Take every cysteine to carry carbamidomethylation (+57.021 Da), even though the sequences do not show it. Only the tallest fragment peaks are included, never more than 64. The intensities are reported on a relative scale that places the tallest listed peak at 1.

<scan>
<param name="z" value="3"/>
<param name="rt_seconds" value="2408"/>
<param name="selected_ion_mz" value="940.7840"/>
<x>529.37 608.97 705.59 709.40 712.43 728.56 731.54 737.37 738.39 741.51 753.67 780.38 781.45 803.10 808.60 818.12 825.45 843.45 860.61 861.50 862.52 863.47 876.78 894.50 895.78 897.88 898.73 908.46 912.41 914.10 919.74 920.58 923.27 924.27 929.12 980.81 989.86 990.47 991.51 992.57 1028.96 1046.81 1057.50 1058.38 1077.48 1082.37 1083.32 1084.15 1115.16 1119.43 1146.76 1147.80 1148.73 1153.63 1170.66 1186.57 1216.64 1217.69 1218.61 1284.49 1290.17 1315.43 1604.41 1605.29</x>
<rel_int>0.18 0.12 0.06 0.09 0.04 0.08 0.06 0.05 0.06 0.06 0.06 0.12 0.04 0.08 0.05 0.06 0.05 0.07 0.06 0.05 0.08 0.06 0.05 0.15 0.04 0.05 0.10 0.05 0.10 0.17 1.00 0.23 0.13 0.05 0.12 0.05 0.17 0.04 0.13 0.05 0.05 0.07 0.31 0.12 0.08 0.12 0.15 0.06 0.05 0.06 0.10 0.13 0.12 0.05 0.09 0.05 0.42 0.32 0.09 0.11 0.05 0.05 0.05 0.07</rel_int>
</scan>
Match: KLM(+15.99)HMADTIEEGTMPKEMSDIIQR 80%; or KLMHM(+15.99)ADTIEEGTMPKEMSDIIQR 15%
Positional isomers that this scan does not fully resolve.
Neutral mass: 2819.330 Da
What each peak is, assuming the first: [(529.37, "y4"), (608.97, "y10^2"), (731.54, "y6"), (737.37, "b13^2"), (753.67, "y13^2"), (803.10, "b14^2"), (818.12, "y14^2"), (825.45, "b7-H2O"), (843.45, "b7"), (862.52, "y7"), (863.47, "y7 isotope"), (989.86, "y17^2"), (991.51, "y8"), (992.57, "y8 isotope"), (1057.50, "b9"), (1058.38, "b9 isotope"), (1082.37, "y19^2"), (1119.43, "y9"), (1146.76, "b20^2"), (1147.80, "y20^2"), (1186.57, "b10"), (1216.64, "y10"), (1217.69, "y10 isotope"), (1290.17, "y22^2")]

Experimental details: Sampled organism(s): Rattus norvegicus. Sample conditions: strain: Brown Norway; material: retina. Digestion of the proteins employed trypsin. The peptides were measured on LTQ Orbitrap Velos. Expect fragment mass errors of up to 0.5 m/z.